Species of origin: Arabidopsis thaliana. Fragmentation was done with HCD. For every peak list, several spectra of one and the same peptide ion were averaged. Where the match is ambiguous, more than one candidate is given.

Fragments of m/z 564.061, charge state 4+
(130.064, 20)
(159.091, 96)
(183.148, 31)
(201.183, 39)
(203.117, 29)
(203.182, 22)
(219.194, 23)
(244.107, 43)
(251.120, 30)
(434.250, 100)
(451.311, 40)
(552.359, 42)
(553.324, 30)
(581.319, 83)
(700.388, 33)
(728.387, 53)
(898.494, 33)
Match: (itraq8)-EFFLGWFMEPLTK(itraq8)
Match confidence: high, 99%
Bond coverage: 6 of 12
Assigned peaks:
W immonium: 159.091
GW internal: 244.107
b1: 434.250
y1: 451.311
y2: 552.359
a2: 553.324
b2: 581.319
a3: 700.388
b3: 728.387
b5: 898.494